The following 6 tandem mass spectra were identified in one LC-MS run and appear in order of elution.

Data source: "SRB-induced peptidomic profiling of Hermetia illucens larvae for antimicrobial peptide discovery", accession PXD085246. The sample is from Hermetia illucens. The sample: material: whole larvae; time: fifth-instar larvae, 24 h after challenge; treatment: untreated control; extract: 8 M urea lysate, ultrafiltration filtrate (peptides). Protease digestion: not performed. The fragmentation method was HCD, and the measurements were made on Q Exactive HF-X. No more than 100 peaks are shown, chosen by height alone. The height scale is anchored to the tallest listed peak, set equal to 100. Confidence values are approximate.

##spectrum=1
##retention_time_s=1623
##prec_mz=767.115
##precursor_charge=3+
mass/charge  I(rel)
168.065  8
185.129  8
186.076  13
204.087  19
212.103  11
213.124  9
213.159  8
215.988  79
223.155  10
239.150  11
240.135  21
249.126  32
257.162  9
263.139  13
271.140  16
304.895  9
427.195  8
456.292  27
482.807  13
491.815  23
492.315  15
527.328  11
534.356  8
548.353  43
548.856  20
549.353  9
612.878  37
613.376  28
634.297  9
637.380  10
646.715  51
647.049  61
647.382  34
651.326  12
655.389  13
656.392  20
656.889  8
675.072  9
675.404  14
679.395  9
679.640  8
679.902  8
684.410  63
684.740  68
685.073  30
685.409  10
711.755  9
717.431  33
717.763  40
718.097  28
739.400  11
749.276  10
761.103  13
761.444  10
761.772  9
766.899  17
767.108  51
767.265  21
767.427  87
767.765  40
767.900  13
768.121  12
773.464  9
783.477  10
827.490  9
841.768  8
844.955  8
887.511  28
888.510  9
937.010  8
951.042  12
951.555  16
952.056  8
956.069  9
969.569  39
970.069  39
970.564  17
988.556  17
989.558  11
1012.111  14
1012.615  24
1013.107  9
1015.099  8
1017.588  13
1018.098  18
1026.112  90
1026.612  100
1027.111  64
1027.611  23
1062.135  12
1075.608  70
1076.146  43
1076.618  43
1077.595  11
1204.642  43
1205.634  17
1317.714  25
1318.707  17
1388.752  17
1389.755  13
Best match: AAQKKQKKALESTNARLALVM
P(correct): 99%
Other contenders: none close
Backbone bonds with an ion: 14 of 20
Species: Hermetia illucens
Peak labels: internal-AL (185.13), internal-LV (213.16), y2+ (249.13), internal-QK (257.16), b3+ (271.14), b8++ (456.29), b9-H2O++ (482.81), b9++ (491.82), b9++ iso1 (492.32), b5+ (527.33), b10++ (548.35), b10++ iso1 (548.86), b10++ iso2 (549.35), b11++ (612.88), b11++ iso1 (613.38), b6-H2O+ (637.38), b6+ (655.39), b12++ (656.39), b12++ iso1 (656.89), prec-H2O+++ (761.10), prec-H2O+++ iso1 (761.44), prec-H2O+++ iso2 (761.77), prec+++ (767.11), y7+ (773.46), b7+ (783.48), y8+ (887.51), y8+ iso1 (888.51), y17++ (951.04), b18++ (969.57), b18++ iso1 (970.07), b18++ iso2 (970.56), y9+ (988.56), y9+ iso1 (989.56), y18++ (1015.10), b19-NH3++ (1017.59), b19-NH3++ iso1 (1018.10), b19++ (1026.11), b19++ iso1 (1026.61), b19++ iso2 (1027.11), b19++ iso3 (1027.61), y10+ (1075.61), y10+ iso1 (1076.62), y11+ (1204.64), y12+ (1317.71), y12+ iso1 (1318.71), y13+ (1388.75), y13+ iso1 (1389.76)

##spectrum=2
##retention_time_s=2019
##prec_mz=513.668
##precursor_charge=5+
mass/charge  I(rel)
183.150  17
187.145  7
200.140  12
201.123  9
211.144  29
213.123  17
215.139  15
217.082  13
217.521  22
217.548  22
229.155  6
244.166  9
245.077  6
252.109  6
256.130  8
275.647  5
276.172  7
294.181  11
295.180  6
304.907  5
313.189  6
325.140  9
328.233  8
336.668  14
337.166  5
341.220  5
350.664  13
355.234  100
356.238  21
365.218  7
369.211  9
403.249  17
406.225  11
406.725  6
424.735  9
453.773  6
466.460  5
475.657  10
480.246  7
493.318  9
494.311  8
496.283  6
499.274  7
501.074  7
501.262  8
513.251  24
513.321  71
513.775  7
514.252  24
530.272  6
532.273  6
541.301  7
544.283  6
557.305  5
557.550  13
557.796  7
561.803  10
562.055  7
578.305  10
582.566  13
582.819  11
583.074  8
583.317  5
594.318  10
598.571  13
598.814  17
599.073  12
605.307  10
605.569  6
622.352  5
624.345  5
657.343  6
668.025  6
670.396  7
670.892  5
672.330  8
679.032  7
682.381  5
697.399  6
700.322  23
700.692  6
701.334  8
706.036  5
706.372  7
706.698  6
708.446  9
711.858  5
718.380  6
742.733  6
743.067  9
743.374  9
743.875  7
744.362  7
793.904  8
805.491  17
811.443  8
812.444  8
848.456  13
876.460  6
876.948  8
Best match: (+42.01)-MFKNHLEM(+15.99)IGRNETPSKKAKF
P(correct): 90%
Other contenders: none close
Backbone bonds with an ion: 10 of 20
Species: Hermetia illucens
Peak labels: y2-H2O+ (276.17), y2+ (294.18), b5++ (350.66), y3+ (365.22), y7++ (403.25), y8++ (453.77), y4+ (493.32), y17+++ (668.03), a5+ (672.33), b5+ (700.32), y18+++ (706.04), y18+++ iso1 (706.37), y6+ (708.45), y7+ (805.49), y15++ (876.46)

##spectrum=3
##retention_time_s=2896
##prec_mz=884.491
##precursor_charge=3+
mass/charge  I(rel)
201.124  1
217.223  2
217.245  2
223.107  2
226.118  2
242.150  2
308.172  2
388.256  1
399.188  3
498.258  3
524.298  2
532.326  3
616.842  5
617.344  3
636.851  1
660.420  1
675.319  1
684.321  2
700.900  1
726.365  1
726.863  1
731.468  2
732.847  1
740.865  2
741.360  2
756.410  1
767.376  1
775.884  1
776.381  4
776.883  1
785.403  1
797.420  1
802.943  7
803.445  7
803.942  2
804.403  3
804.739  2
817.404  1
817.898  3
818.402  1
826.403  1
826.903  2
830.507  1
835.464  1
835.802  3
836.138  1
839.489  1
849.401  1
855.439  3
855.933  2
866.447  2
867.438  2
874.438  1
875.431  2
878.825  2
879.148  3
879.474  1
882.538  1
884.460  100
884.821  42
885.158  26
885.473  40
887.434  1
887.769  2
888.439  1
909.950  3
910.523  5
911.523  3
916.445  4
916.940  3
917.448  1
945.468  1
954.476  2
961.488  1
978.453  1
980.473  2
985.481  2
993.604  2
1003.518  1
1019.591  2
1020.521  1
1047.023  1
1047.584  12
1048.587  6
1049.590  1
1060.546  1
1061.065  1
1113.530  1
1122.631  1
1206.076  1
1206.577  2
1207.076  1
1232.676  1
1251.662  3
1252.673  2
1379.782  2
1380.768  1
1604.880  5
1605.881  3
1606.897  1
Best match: GRALAWIAAHPQKEEYVAKPLRF
P(correct): 90%
Other contenders: none close
Backbone bonds with an ion: 8 of 22
Species: Hermetia illucens
Peak labels: b10++ (524.30), y4+ (532.33), b12++ (636.85), y5+ (660.42), b13++ (700.90), b14-H2O++ (756.41), y13++ (802.94), y13++ iso1 (803.45), y13++ iso2 (803.94), b8+ (839.49), b9+ (910.52), b9+ iso1 (911.52), a10+ (1019.59), b10+ (1047.58), b10+ iso1 (1048.59), b10+ iso2 (1049.59), y9+ (1122.63), y10+ (1251.66), y10+ iso1 (1252.67), y11+ (1379.78), y13+ (1604.88), y13+ iso1 (1605.88), y13+ iso2 (1606.90)

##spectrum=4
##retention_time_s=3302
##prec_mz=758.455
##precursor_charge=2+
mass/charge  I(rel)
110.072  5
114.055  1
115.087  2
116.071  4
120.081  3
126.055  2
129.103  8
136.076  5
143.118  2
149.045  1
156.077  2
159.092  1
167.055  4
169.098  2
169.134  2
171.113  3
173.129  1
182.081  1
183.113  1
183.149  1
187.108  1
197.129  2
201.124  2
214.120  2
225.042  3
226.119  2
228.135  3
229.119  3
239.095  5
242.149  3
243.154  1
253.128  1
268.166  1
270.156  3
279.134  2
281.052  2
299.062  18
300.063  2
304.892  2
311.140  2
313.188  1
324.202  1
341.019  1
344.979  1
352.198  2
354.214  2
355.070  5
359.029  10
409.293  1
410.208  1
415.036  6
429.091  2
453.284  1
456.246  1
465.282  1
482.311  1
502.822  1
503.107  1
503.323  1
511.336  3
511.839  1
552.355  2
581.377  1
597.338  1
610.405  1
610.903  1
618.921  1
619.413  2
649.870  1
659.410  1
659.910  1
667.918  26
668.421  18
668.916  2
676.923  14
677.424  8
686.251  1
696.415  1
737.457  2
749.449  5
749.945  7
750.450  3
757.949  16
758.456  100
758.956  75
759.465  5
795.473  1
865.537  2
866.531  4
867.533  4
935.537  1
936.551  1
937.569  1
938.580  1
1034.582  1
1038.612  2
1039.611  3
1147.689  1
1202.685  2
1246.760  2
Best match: (+42.01)-ARVLVGVKRVVDY
P(correct): 99%
Other contenders: none close
Backbone bonds with an ion: 9 of 12
Species: Hermetia illucens
Peak labels: b1+ (114.06), imm Y (136.08), y1+ (182.08), b2-NH3+ (253.13), b2+ (270.16), b3-NH3+ (352.20), b4-NH3+ (465.28), b4+ (482.31), b9-NH3++ (502.82), b9-NH3++ iso1 (503.32), b9++ (511.34), b9++ iso1 (511.84), b10-NH3++ (552.36), b5+ (581.38), b11++ (610.41), b11++ iso1 (610.90), b12-NH3++ (659.41), b12-NH3++ iso1 (659.91), b12++ (667.92), b12++ iso1 (668.42), b7+ (737.46), prec-H2O++ (749.45), prec-NH3++ (749.95), prec-NH3++ iso1 (750.45), prec++ (758.46), prec++ iso1 (758.96), y8+ (935.54), y10+ (1147.69), y11+ (1246.76)

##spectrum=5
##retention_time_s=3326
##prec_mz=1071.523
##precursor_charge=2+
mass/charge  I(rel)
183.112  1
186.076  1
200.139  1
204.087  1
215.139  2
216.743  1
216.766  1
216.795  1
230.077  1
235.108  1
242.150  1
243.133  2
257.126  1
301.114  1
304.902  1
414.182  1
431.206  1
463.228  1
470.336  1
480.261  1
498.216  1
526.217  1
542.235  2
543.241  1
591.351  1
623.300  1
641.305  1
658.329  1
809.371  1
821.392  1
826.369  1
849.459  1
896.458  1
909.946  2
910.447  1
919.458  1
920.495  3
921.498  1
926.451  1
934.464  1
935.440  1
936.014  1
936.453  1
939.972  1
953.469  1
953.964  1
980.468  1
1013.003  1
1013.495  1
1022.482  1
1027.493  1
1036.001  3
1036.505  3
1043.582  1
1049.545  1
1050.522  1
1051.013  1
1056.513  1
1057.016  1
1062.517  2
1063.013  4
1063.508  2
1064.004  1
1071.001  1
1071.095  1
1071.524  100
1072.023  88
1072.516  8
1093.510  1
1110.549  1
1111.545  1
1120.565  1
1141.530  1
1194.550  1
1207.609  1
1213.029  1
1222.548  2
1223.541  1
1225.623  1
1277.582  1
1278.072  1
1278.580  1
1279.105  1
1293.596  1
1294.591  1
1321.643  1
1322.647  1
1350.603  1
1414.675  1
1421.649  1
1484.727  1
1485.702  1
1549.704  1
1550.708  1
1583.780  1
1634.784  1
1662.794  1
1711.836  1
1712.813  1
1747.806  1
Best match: (-17.03)-QYRQVYNSAEAGAQIRSFA
P(correct): 99%
Other contenders: none close
Backbone bonds with an ion: 16 of 18
Species: Hermetia illucens
Peak labels: internal-SF (235.11), internal-QI (242.15), internal-GAQ (257.13), b3-NH3+ (414.18), b3+ (431.21), y4-NH3+ (463.23), y4+ (480.26), b4-NH3+ (542.24), b4-NH3+ iso1 (543.24), b5-NH3+ (641.31), b5+ (658.33), b6+ (821.39), y8+ (849.46), b16++ (909.95), b16++ iso1 (910.45), y9+ (920.50), y9+ iso1 (921.50), y17++ (934.46), b7+ (935.44), b17++ (953.47), b17++ iso1 (953.96), b8+ (1022.48), y10+ (1049.55), prec-H2O++ (1062.52), prec-NH3++ (1063.01), prec-NH3++ iso1 (1063.51), prec-NH3++ iso2 (1064.00), prec++ (1071.52), prec++ iso1 (1072.02), prec++ iso2 (1072.52), b9+ (1093.51), y11+ (1120.57), a10+ (1194.55), y12+ (1207.61), b10+ (1222.55), b10+ iso1 (1223.54), b11+ (1293.60), b11+ iso1 (1294.59), y13+ (1321.64), y13+ iso1 (1322.65), b12+ (1350.60), b13+ (1421.65), y14+ (1484.73), b14+ (1549.70), b14+ iso1 (1550.71), y15+ (1583.78), b15+ (1662.79), y16+ (1711.84)

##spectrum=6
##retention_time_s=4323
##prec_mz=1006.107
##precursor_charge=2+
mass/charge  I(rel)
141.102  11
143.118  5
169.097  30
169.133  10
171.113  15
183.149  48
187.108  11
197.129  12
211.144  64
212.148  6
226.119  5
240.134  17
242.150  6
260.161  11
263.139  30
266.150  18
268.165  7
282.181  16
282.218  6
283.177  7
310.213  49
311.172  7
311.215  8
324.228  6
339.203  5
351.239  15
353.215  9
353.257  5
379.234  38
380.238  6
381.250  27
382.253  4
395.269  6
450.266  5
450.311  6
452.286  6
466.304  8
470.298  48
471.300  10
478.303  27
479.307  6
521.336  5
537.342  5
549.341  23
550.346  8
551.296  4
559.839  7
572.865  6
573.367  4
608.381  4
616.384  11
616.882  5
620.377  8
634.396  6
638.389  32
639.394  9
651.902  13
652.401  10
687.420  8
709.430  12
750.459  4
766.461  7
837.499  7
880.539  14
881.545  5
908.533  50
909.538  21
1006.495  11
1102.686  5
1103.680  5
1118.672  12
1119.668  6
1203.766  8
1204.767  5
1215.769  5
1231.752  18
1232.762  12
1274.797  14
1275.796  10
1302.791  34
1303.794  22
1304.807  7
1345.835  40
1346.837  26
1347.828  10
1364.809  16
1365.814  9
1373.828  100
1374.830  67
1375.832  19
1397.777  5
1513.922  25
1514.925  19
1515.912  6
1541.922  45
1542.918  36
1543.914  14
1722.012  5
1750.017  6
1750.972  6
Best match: SAPVLAARAAPLLAAPAPIVAA
P(correct): 99%
Other contenders: none close
Backbone bonds with an ion: 9 of 21
Species: Hermetia illucens
Peak labels: internal-AAP (240.13), y3-H2O+ (242.15), y3+ (260.16), internal-PAP (266.15), internal-APV (268.17), internal-APL (282.18), internal-PVL (310.21), internal-AAPA (311.17), internal-PVL iso1 (311.22), internal-PLL (324.23), internal-PAPI (379.23), internal-PAPI iso1 (380.24), internal-APVL (381.25), internal-APVL iso1 (382.25), internal-APLL (395.27), b5-H2O+ (450.27), internal-PVLAA (452.29), internal-PLLAA (466.30), y5+ (470.30), y5+ iso1 (471.30), internal-PAPIV (478.30), internal-PAPIV iso1 (479.31), internal-PAPIVA (549.34), internal-PAPIVA iso1 (550.35), b12++ (559.84), b13++ (616.38), b13++ iso1 (616.88), y7+ (638.39), y7+ iso1 (639.39), b14++ (651.90), b14++ iso1 (652.40), b15++ (687.42), y8+ (709.43), b8+ (766.46), b9+ (837.50), a10+ (880.54), a10+ iso1 (881.55), b10+ (908.53), b10+ iso1 (909.54), b12+ (1118.67), b12+ iso1 (1119.67), a13+ (1203.77), a13+ iso1 (1204.77), b13+ (1231.75), b13+ iso1 (1232.76), a14+ (1274.80), a14+ iso1 (1275.80), b14+ (1302.79), b14+ iso1 (1303.79), b14+ iso2 (1304.81), a15+ (1345.84), a15+ iso1 (1346.84), b15+ (1373.83), b15+ iso1 (1374.83), b15+ iso2 (1375.83), a17+ (1513.92), a17+ iso1 (1514.93), b17+ (1541.92), b17+ iso1 (1542.92), b17+ iso2 (1543.91)